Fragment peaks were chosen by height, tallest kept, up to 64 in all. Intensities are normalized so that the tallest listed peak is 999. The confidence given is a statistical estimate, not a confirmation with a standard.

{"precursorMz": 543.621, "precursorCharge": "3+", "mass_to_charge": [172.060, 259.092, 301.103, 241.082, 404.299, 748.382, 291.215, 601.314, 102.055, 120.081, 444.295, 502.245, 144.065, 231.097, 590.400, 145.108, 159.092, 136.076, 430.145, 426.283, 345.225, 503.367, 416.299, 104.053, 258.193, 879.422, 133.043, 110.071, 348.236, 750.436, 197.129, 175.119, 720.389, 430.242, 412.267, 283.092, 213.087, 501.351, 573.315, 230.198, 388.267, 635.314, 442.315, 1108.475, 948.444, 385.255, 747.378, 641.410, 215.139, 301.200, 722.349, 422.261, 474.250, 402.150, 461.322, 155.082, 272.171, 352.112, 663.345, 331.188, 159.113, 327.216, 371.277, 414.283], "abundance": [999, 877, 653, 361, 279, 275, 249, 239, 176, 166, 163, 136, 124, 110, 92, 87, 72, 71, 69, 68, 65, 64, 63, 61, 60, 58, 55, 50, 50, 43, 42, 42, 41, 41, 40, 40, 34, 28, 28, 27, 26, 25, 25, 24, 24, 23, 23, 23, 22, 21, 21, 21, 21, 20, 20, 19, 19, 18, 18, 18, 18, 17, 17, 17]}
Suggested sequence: [iTRAQ4plex]-PMEVFMC[Carbamidomethyl]SVLK[iTRAQ4plex]
Reliability: 99%
Next best: none
Mods: an iTRAQ 4-plex tag on the N-terminus, carbamidomethylation on C7 and an iTRAQ 4-plex tag on K11 | Molecular formula: C67[13C]6H121N15[15N]2O18S3 | Intensity explained: 31% | Bond coverage: 8 of 10 | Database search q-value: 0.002 | Protein match: Small COPII coat GTPase SAR1A (Sar1a, P36536) | Protein positions: 172-182 | Species: Mus musculus
Assigned peaks: 102.055 = immonium E; 104.053 = immonium M; 120.081 = immonium F; 133.043 = immonium C(cam); 145.108 = cleaved tag; 291.215 = y1; 404.299 = y2; 474.250 = a3; 502.245 = b3; 503.367 = y3; 573.315 = a4; 590.400 = y4; 601.314 = b4; 720.389 = a5; 748.382 = b5; 750.436 = y5; 879.422 = b6; 1108.475 = b8-H2O

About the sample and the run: Sample from Mus musculus. Pooled sperm proteins reduced with DTT, alkylated with iodoacetamide, trypsin digested overnight, iTRAQ labelled; analysed on a Q Exactive. Sample details: material: sperm; itraq mix: Cmtm4 knockout and wild type. The peptides result from digestion with trypsin. Instrument: Q Exactive.